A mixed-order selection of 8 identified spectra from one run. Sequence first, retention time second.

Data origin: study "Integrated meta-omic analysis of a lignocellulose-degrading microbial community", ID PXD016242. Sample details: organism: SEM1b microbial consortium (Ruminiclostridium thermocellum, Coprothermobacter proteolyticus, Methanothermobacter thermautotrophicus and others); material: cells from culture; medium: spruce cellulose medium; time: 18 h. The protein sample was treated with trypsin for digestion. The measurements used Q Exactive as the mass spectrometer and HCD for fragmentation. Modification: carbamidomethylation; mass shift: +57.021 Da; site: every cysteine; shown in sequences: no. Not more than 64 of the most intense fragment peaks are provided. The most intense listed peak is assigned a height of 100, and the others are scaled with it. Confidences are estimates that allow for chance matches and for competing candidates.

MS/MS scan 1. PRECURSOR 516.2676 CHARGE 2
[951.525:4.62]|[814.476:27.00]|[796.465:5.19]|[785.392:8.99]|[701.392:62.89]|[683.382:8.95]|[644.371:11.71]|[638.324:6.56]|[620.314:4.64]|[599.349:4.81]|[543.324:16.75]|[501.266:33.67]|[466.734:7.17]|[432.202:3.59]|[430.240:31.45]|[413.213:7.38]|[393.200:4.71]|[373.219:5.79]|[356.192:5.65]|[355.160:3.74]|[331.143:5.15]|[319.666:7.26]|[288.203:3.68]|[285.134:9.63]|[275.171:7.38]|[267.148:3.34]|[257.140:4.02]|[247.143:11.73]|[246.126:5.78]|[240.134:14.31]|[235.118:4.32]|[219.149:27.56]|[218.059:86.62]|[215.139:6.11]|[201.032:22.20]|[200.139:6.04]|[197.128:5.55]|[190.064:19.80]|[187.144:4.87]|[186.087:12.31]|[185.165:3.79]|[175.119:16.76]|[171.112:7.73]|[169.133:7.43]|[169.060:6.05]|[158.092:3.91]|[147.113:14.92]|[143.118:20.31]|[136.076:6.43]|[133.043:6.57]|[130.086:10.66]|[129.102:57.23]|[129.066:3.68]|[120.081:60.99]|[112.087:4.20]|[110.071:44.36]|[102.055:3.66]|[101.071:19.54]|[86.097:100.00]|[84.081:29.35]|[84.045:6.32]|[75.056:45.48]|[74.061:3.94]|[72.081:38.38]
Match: GCIGTIGPTR
ID confidence: 99%
Also possible: none found
Fragment matches:
[951.525:4.62] ?|[814.476:27.00] y8|[796.465:5.19] y8-H2O|[785.392:8.99] ?|[701.392:62.89] y7|[683.382:8.95] y7-H2O|[644.371:11.71] y6|[638.324:6.56] ?|[620.314:4.64] ?|[599.349:4.81] ?|[543.324:16.75] y5|[501.266:33.67] ?|[466.734:7.17] ?|[432.202:3.59] ?|[430.240:31.45] y4|[413.213:7.38] y4-NH3|[393.200:4.71] ?|[373.219:5.79] y3|[356.192:5.65] y3-NH3|[355.160:3.74] ?|[331.143:5.15] b3|[319.666:7.26] ?|[288.203:3.68] ?|[285.134:9.63] ?|[275.171:7.38] ?|[267.148:3.34] ?|[257.140:4.02] ?|[247.143:11.73] ?|[246.126:5.78] ?|[240.134:14.31] ?|[235.118:4.32] ?|[219.149:27.56] ?|[218.059:86.62] b2|[215.139:6.11] ?|[201.032:22.20] ?|[200.139:6.04] ?|[197.128:5.55] ?|[190.064:19.80] a2|[187.144:4.87] ?|[186.087:12.31] ?|[185.165:3.79] ?|[175.119:16.76] y1|[171.112:7.73] ?|[169.133:7.43] ?|[169.060:6.05] ?|[158.092:3.91] y1-NH3|[147.113:14.92] ?|[143.118:20.31] ?|[136.076:6.43] ?|[133.043:6.57] immonium C(cam)|[130.086:10.66] ?|[129.102:57.23] ?|[129.066:3.68] ?|[120.081:60.99] ?|[112.087:4.20] immonium R-NH3|[110.071:44.36] ?|[102.055:3.66] ?|[101.071:19.54] ?|[86.097:100.00] immonium L/I|[84.081:29.35] ?|[84.045:6.32] ?|[75.056:45.48] ?|[74.061:3.94] immonium T|[72.081:38.38] ?
Recorded at 12.8 min

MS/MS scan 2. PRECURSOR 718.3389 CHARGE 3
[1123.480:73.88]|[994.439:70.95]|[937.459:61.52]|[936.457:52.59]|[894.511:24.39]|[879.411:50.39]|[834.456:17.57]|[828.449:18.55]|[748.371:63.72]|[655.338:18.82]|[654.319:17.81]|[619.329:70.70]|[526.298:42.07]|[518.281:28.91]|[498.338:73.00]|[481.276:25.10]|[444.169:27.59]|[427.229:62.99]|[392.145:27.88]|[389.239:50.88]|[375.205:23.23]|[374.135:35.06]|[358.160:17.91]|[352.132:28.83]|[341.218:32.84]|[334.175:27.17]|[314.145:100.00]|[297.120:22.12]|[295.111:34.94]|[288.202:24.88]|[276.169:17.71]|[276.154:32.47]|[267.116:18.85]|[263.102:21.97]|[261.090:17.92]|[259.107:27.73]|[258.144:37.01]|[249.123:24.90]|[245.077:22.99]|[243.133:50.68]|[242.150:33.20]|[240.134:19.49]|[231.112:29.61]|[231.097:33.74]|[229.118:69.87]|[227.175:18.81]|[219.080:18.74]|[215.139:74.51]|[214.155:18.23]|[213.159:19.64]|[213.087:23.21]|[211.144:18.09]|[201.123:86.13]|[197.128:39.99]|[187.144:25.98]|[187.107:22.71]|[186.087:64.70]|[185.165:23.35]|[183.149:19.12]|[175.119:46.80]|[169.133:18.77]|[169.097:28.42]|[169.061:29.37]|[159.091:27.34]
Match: GQQLVEFDIEDMETELEK
ID confidence: 99%
Also possible: none found
Fragment matches:
[1123.480:73.88] y9|[994.439:70.95] y8|[937.459:61.52] ?|[936.457:52.59] ?|[894.511:24.39] ?|[879.411:50.39] y7|[834.456:17.57] ?|[828.449:18.55] ?|[748.371:63.72] y6|[655.338:18.82] b6|[654.319:17.81] ?|[619.329:70.70] y5|[526.298:42.07] b5|[518.281:28.91] y4|[498.338:73.00] ?|[481.276:25.10] ?|[444.169:27.59] ?|[427.229:62.99] b4|[392.145:27.88] internal EFD|[389.239:50.88] y3|[375.205:23.23] ?|[374.135:35.06] internal EFD-H2O|[358.160:17.91] internal DIE|[352.132:28.83] ?|[341.218:32.84] internal QLV|[334.175:27.17] ?|[314.145:100.00] b3|[297.120:22.12] b3-NH3|[295.111:34.94] ?|[288.202:24.88] ?|[276.169:17.71] ?|[276.154:32.47] y2|[267.116:18.85] ?|[263.102:21.97] ?|[261.090:17.92] ?|[259.107:27.73] ?|[258.144:37.01] y2-H2O|[249.123:24.90] ?|[245.077:22.99] ?|[243.133:50.68] ?|[242.150:33.20] ?|[240.134:19.49] ?|[231.112:29.61] ?|[231.097:33.74] ?|[229.118:69.87] ?|[227.175:18.81] ?|[219.080:18.74] ?|[215.139:74.51] ?|[214.155:18.23] ?|[213.159:19.64] ?|[213.087:23.21] ?|[211.144:18.09] ?|[201.123:86.13] ?|[197.128:39.99] ?|[187.144:25.98] ?|[187.107:22.71] ?|[186.087:64.70] b2|[185.165:23.35] ?|[183.149:19.12] ?|[175.119:46.80] ?|[169.133:18.77] ?|[169.097:28.42] ?|[169.061:29.37] b2-NH3|[159.091:27.34] ?
Recorded at 46.6 min

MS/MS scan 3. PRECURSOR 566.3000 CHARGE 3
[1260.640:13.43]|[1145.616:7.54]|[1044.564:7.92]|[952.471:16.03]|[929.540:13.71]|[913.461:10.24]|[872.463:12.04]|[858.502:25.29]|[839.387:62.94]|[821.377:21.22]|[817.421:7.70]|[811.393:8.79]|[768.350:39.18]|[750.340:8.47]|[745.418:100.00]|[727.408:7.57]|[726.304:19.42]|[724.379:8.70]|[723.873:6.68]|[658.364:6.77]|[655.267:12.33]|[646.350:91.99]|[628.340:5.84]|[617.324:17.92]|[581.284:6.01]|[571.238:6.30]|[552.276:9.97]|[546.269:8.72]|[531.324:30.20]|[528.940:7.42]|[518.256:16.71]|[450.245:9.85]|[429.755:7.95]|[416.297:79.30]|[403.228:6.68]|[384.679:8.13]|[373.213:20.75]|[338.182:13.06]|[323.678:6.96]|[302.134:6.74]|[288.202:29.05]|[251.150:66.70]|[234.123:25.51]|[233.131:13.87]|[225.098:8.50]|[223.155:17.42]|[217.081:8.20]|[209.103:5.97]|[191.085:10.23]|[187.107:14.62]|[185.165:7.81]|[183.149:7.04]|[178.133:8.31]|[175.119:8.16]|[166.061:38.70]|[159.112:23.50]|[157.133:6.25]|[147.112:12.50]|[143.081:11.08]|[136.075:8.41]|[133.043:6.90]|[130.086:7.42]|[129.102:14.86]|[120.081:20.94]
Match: IHSVDTDALVDDLRK
ID confidence: 99%
Also possible: none found
Fragment matches:
[1260.640:13.43] y11|[1145.616:7.54] y10|[1044.564:7.92] y9|[952.471:16.03] b9|[929.540:13.71] y8|[913.461:10.24] ?|[872.463:12.04] ?|[858.502:25.29] y7|[839.387:62.94] b8|[821.377:21.22] b8-H2O|[817.421:7.70] ?|[811.393:8.79] a8|[768.350:39.18] b7|[750.340:8.47] b7-H2O|[745.418:100.00] y6|[727.408:7.57] y6-H2O|[726.304:19.42] ?|[724.379:8.70] y13²⁺ 13C|[723.873:6.68] y13²⁺|[658.364:6.77] ?|[655.267:12.33] ?|[646.350:91.99] y5|[628.340:5.84] y5-H2O|[617.324:17.92] ?|[581.284:6.01] ?|[571.238:6.30] ?|[552.276:9.97] b5|[546.269:8.72] ?|[531.324:30.20] y4|[528.940:7.42] ?|[518.256:16.71] ?|[450.245:9.85] ?|[429.755:7.95] y7²⁺|[416.297:79.30] y3|[403.228:6.68] ?|[384.679:8.13] b7²⁺|[373.213:20.75] y6²⁺|[338.182:13.06] b3|[323.678:6.96] y5²⁺|[302.134:6.74] internal SVD|[288.202:29.05] ?|[251.150:66.70] b2|[234.123:25.51] ?|[233.131:13.87] ?|[225.098:8.50] internal HS|[223.155:17.42] a2|[217.081:8.20] internal DT|[209.103:5.97] ?|[191.085:10.23] ?|[187.107:14.62] internal SV|[185.165:7.81] ?|[183.149:7.04] ?|[178.133:8.31] ?|[175.119:8.16] ?|[166.061:38.70] ?|[159.112:23.50] internal SV-CO|[157.133:6.25] ?|[147.112:12.50] y1|[143.081:11.08] ?|[136.075:8.41] ?|[133.043:6.90] ?|[130.086:7.42] y1-NH3|[129.102:14.86] y1-H2O|[120.081:20.94] ?
Recorded at 17.1 min

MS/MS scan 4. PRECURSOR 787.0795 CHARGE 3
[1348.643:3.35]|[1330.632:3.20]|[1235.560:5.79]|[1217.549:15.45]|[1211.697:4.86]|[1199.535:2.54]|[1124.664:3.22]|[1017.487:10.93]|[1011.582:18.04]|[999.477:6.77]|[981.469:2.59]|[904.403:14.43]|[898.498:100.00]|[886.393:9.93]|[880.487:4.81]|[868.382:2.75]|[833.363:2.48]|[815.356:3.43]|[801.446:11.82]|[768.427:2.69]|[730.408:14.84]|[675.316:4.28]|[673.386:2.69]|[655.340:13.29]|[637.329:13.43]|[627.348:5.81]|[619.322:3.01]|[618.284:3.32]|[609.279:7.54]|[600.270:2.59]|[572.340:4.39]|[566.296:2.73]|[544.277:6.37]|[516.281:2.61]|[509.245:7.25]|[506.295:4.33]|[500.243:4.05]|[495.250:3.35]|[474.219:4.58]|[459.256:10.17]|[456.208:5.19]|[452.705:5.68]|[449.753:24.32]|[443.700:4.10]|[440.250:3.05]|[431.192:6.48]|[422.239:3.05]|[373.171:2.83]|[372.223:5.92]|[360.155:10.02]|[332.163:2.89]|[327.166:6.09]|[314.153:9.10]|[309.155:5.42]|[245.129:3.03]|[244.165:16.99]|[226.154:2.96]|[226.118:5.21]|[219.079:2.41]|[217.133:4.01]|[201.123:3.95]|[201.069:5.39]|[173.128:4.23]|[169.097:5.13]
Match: EDKTPFDALMSILPAGTLSGAPK
ID confidence: 99%
Also possible: none found
Fragment matches:
[1348.643:3.35] b12|[1330.632:3.20] b12-H2O|[1235.560:5.79] b11|[1217.549:15.45] b11-H2O|[1211.697:4.86] y13|[1199.535:2.54] ?|[1124.664:3.22] y12|[1017.487:10.93] b9|[1011.582:18.04] y11|[999.477:6.77] b9-H2O|[981.469:2.59] ?|[904.403:14.43] b8|[898.498:100.00] y10|[886.393:9.93] b8-H2O|[880.487:4.81] y10-H2O|[868.382:2.75] ?|[833.363:2.48] b7|[815.356:3.43] b7-H2O|[801.446:11.82] y9|[768.427:2.69] ?|[730.408:14.84] y8|[675.316:4.28] internal PFDALM|[673.386:2.69] y7|[655.340:13.29] ?|[637.329:13.43] ?|[627.348:5.81] ?|[619.322:3.01] ?|[618.284:3.32] b11²⁺|[609.279:7.54] b11-H2O²⁺|[600.270:2.59] ?|[572.340:4.39] y6|[566.296:2.73] ?|[544.277:6.37] internal PFDAL|[516.281:2.61] ?|[509.245:7.25] b9²⁺|[506.295:4.33] y11²⁺|[500.243:4.05] b9-H2O²⁺|[495.250:3.35] ?|[474.219:4.58] b4|[459.256:10.17] y5|[456.208:5.19] b4-H2O|[452.705:5.68] b8²⁺|[449.753:24.32] y10²⁺|[443.700:4.10] b8-H2O²⁺|[440.250:3.05] internal PAGTL|[431.192:6.48] internal PFDA|[422.239:3.05] ?|[373.171:2.83] b3|[372.223:5.92] y4|[360.155:10.02] internal PFD|[332.163:2.89] internal LMS|[327.166:6.09] internal PAGT|[314.153:9.10] internal LMS-H2O|[309.155:5.42] ?|[245.129:3.03] internal PF|[244.165:16.99] y2|[226.154:2.96] y2-H2O|[226.118:5.21] internal PAG|[219.079:2.41] internal MS|[217.133:4.01] internal PF-CO|[201.123:3.95] internal SI|[201.069:5.39] internal MS-H2O|[173.128:4.23] internal SI-CO|[169.097:5.13] internal PA
Recorded at 56.0 min

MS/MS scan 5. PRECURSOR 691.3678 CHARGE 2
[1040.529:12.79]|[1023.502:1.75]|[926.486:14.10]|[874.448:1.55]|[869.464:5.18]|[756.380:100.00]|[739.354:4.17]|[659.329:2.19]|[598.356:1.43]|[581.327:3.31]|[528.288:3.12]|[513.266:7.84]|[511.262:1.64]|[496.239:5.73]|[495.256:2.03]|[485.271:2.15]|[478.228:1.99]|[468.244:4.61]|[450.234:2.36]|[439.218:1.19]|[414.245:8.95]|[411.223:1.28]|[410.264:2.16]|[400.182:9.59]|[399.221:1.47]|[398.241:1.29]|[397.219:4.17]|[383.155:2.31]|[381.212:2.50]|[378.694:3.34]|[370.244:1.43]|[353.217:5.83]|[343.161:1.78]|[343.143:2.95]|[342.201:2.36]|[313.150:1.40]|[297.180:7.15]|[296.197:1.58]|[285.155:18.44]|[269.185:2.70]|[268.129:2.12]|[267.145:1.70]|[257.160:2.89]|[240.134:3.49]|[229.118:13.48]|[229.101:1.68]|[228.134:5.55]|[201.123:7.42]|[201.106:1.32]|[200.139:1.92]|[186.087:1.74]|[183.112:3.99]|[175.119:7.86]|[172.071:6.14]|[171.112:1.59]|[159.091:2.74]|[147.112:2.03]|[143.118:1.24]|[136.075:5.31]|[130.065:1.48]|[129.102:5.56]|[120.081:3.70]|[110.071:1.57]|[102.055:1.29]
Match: LDINGLPMNPAAR
ID confidence: 99%
Also possible: none found
Fragment matches:
[1040.529:12.79] y10|[1023.502:1.75] y10-NH3|[926.486:14.10] y9|[874.448:1.55] ?|[869.464:5.18] y8|[756.380:100.00] y7|[739.354:4.17] y7-NH3|[659.329:2.19] y6|[598.356:1.43] ?|[581.327:3.31] ?|[528.288:3.12] y5|[513.266:7.84] b5|[511.262:1.64] y5-NH3|[496.239:5.73] b5-NH3|[495.256:2.03] b5-H2O|[485.271:2.15] a5|[478.228:1.99] ?|[468.244:4.61] ?|[450.234:2.36] ?|[439.218:1.19] b4-NH3|[414.245:8.95] y4|[411.223:1.28] ?|[410.264:2.16] ?|[400.182:9.59] internal DING|[399.221:1.47] ?|[398.241:1.29] internal INGL|[397.219:4.17] y4-NH3|[383.155:2.31] ?|[381.212:2.50] ?|[378.694:3.34] y7²⁺|[370.244:1.43] ?|[353.217:5.83] ?|[343.161:1.78] internal DIN|[343.143:2.95] internal PMN|[342.201:2.36] b3|[313.150:1.40] ?|[297.180:7.15] ?|[296.197:1.58] ?|[285.155:18.44] internal ING|[269.185:2.70] ?|[268.129:2.12] ?|[267.145:1.70] ?|[257.160:2.89] ?|[240.134:3.49] internal PAA|[229.118:13.48] b2|[229.101:1.68] internal PM|[228.134:5.55] internal IN|[201.123:7.42] a2|[201.106:1.32] internal PM-CO|[200.139:1.92] internal IN-CO|[186.087:1.74] ?|[183.112:3.99] ?|[175.119:7.86] y1|[172.071:6.14] internal NG|[171.112:1.59] internal GL|[159.091:2.74] ?|[147.112:2.03] ?|[143.118:1.24] internal GL-CO|[136.075:5.31] ?|[130.065:1.48] ?|[129.102:5.56] ?|[120.081:3.70] ?|[110.071:1.57] ?|[102.055:1.29] ?
Recorded at 25.9 min

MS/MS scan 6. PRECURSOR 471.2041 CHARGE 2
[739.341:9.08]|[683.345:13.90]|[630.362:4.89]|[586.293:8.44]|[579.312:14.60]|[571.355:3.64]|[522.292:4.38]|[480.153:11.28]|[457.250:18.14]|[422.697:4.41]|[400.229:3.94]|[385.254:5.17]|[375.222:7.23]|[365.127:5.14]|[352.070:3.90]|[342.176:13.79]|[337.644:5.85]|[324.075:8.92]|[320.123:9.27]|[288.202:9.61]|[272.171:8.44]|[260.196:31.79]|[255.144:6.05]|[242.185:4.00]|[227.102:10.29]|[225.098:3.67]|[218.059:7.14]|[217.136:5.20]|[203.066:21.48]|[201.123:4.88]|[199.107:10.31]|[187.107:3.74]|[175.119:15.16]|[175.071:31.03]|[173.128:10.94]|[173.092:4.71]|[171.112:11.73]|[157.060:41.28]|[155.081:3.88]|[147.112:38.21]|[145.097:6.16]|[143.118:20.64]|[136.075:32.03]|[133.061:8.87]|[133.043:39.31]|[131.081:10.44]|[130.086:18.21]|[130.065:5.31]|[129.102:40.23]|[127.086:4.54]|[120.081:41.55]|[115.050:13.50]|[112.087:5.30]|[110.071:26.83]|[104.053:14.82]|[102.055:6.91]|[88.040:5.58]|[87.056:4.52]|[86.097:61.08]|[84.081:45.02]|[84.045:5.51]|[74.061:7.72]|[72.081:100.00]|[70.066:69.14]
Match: SDCGFDLK
ID confidence: 99%
Also possible: none found
Fragment matches:
[739.341:9.08] y6|[683.345:13.90] ?|[630.362:4.89] ?|[586.293:8.44] ?|[579.312:14.60] y5|[571.355:3.64] ?|[522.292:4.38] y4|[480.153:11.28] internal DCGF|[457.250:18.14] ?|[422.697:4.41] ?|[400.229:3.94] ?|[385.254:5.17] ?|[375.222:7.23] y3|[365.127:5.14] internal CGF|[352.070:3.90] ?|[342.176:13.79] ?|[337.644:5.85] ?|[324.075:8.92] ?|[320.123:9.27] internal GFD|[288.202:9.61] ?|[272.171:8.44] ?|[260.196:31.79] y2|[255.144:6.05] ?|[242.185:4.00] y2-H2O|[227.102:10.29] ?|[225.098:3.67] ?|[218.059:7.14] ?|[217.136:5.20] ?|[203.066:21.48] b2|[201.123:4.88] ?|[199.107:10.31] ?|[187.107:3.74] ?|[175.119:15.16] ?|[175.071:31.03] a2|[173.128:10.94] ?|[173.092:4.71] ?|[171.112:11.73] ?|[157.060:41.28] ?|[155.081:3.88] ?|[147.112:38.21] y1|[145.097:6.16] ?|[143.118:20.64] ?|[136.075:32.03] ?|[133.061:8.87] ?|[133.043:39.31] immonium C(cam)|[131.081:10.44] ?|[130.086:18.21] y1-NH3|[130.065:5.31] ?|[129.102:40.23] y1-H2O|[127.086:4.54] ?|[120.081:41.55] immonium F|[115.050:13.50] ?|[112.087:5.30] ?|[110.071:26.83] ?|[104.053:14.82] ?|[102.055:6.91] ?|[88.040:5.58] immonium D|[87.056:4.52] ?|[86.097:61.08] immonium L/I|[84.081:45.02] immonium K-NH3|[84.045:5.51] ?|[74.061:7.72] ?|[72.081:100.00] ?|[70.066:69.14] ?
Recorded at 14.4 min

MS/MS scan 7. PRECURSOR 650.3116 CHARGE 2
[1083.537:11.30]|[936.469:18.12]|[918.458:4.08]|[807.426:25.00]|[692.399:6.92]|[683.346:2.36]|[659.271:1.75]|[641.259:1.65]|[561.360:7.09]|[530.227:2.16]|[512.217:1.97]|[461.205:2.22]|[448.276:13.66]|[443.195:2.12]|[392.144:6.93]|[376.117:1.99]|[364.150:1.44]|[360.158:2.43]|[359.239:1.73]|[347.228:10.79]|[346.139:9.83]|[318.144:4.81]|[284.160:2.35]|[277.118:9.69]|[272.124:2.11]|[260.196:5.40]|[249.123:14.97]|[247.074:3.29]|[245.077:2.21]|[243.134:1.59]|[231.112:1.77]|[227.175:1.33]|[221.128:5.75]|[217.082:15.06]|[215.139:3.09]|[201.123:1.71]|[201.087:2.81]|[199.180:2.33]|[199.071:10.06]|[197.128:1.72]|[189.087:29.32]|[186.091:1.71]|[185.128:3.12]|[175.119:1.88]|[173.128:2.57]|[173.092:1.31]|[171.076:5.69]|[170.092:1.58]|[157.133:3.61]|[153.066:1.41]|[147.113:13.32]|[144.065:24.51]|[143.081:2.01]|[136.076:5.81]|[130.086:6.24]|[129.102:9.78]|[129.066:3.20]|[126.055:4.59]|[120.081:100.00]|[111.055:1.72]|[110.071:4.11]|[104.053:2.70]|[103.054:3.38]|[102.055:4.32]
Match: DTFEDMLTSIK
ID confidence: 99%
Also possible: none found
Fragment matches:
[1083.537:11.30] y9|[936.469:18.12] y8|[918.458:4.08] y8-H2O|[807.426:25.00] y7|[692.399:6.92] y6|[683.346:2.36] ?|[659.271:1.75] ?|[641.259:1.65] ?|[561.360:7.09] y5|[530.227:2.16] ?|[512.217:1.97] ?|[461.205:2.22] internal DMLT|[448.276:13.66] y4|[443.195:2.12] ?|[392.144:6.93] internal FED|[376.117:1.99] internal EDM|[364.150:1.44] b3|[360.158:2.43] internal DML|[359.239:1.73] ?|[347.228:10.79] y3|[346.139:9.83] b3-H2O|[318.144:4.81] ?|[284.160:2.35] ?|[277.118:9.69] internal FE|[272.124:2.11] ?|[260.196:5.40] y2|[249.123:14.97] internal TF|[247.074:3.29] internal DM|[245.077:2.21] internal ED|[243.134:1.59] ?|[231.112:1.77] internal TF-H2O|[227.175:1.33] ?|[221.128:5.75] internal TF-CO|[217.082:15.06] b2|[215.139:3.09] internal LT|[201.123:1.71] internal SI|[201.087:2.81] ?|[199.180:2.33] ?|[199.071:10.06] b2-H2O|[197.128:1.72] internal LT-H2O|[189.087:29.32] a2|[186.091:1.71] ?|[185.128:3.12] ?|[175.119:1.88] ?|[173.128:2.57] internal SI-CO|[173.092:1.31] ?|[171.076:5.69] ?|[170.092:1.58] ?|[157.133:3.61] ?|[153.066:1.41] ?|[147.113:13.32] y1|[144.065:24.51] ?|[143.081:2.01] ?|[136.076:5.81] ?|[130.086:6.24] y1-NH3|[129.102:9.78] y1-H2O|[129.066:3.20] ?|[126.055:4.59] ?|[120.081:100.00] immonium F|[111.055:1.72] ?|[110.071:4.11] ?|[104.053:2.70] immonium M|[103.054:3.38] ?|[102.055:4.32] immonium E
Recorded at 42.3 min

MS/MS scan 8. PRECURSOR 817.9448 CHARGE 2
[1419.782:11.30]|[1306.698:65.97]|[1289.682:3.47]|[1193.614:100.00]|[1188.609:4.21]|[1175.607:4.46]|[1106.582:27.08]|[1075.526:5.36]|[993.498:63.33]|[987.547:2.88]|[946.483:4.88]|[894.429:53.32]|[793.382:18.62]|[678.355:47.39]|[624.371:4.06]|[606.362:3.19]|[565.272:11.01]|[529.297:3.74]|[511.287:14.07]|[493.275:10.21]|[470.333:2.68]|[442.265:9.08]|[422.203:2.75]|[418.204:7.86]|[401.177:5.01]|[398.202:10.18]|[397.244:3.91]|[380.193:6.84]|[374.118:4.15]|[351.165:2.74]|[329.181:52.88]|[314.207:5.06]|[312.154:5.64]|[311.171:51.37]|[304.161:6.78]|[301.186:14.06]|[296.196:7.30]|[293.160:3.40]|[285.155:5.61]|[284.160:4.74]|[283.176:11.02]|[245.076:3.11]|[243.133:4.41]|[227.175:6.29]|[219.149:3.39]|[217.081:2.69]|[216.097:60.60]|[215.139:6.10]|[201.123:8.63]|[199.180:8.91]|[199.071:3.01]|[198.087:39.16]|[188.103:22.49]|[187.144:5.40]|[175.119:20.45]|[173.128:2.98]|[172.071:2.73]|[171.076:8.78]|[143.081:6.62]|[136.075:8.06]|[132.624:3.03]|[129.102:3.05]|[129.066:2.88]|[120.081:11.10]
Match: NTIISLVTDLFNER
ID confidence: 99%
Also possible: none found
Fragment matches:
[1419.782:11.30] y12|[1306.698:65.97] y11|[1289.682:3.47] y11-NH3|[1193.614:100.00] y10|[1188.609:4.21] ?|[1175.607:4.46] y10-H2O|[1106.582:27.08] y9|[1075.526:5.36] ?|[993.498:63.33] y8|[987.547:2.88] ?|[946.483:4.88] ?|[894.429:53.32] y7|[793.382:18.62] y6|[678.355:47.39] y5|[624.371:4.06] b6-H2O|[606.362:3.19] ?|[565.272:11.01] y4|[529.297:3.74] b5|[511.287:14.07] b5-H2O|[493.275:10.21] ?|[470.333:2.68] ?|[442.265:9.08] b4|[422.203:2.75] ?|[418.204:7.86] y3|[401.177:5.01] y3-NH3|[398.202:10.18] ?|[397.244:3.91] ?|[380.193:6.84] ?|[374.118:4.15] ?|[351.165:2.74] ?|[329.181:52.88] b3|[314.207:5.06] internal IIS|[312.154:5.64] b3-NH3|[311.171:51.37] b3-H2O|[304.161:6.78] y2|[301.186:14.06] a3|[296.196:7.30] internal IIS-H2O|[293.160:3.40] ?|[285.155:5.61] ?|[284.160:4.74] ?|[283.176:11.02] ?|[245.076:3.11] ?|[243.133:4.41] ?|[227.175:6.29] internal II|[219.149:3.39] ?|[217.081:2.69] internal TD|[216.097:60.60] b2|[215.139:6.10] internal TI|[201.123:8.63] internal IS|[199.180:8.91] internal II-CO|[199.071:3.01] b2-NH3|[198.087:39.16] b2-H2O|[188.103:22.49] a2|[187.144:5.40] internal TI-CO|[175.119:20.45] y1|[173.128:2.98] internal IS-CO|[172.071:2.73] ?|[171.076:8.78] ?|[143.081:6.62] ?|[136.075:8.06] ?|[132.624:3.03] ?|[129.102:3.05] ?|[129.066:2.88] ?|[120.081:11.10] immonium F
Recorded at 59.9 min